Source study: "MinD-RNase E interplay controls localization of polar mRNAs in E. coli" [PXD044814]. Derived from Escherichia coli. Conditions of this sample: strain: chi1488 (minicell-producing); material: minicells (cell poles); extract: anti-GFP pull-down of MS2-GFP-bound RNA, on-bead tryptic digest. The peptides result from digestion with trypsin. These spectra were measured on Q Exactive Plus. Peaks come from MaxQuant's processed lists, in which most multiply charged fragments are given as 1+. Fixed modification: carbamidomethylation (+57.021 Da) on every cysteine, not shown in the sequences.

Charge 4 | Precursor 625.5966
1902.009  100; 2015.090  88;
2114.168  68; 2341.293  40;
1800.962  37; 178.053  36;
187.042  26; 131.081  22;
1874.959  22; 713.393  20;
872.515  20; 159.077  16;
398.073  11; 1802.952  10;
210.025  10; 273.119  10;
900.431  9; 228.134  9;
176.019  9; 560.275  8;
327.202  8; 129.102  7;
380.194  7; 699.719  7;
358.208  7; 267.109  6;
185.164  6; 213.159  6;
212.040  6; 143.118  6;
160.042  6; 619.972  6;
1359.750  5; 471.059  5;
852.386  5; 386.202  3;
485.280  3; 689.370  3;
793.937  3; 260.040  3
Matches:
* SAGGIVLTGSAAAKSTRGEVLAVGNGR: probable, 90%
PTMs: none
Chemical formula: C104H183N35O36
Theoretical neutral mass: 2498.3565 Da
Error: +0.3 ppm
Matched intensity: 66%
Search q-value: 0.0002
Species: Escherichia coli
Precursor neutral mass: 2498.357 Da
Residues the ladder does not order: S1-A2, G9-V23, G24-R27
Peak annotations: y(20) 1902.009, y(21) 2015.090, y(22) 2114.168, y(25) 2341.293, y(19) 1800.962, a(2) 131.081, y(14)-H2O++ 713.393, b(2) 159.077, b(4) 273.119, int GGI 228.134, int GGIV 327.202, b(23)+++ 699.719, a(5) 358.208, int IV-CO 185.164, int IV 213.159, b(5) 386.202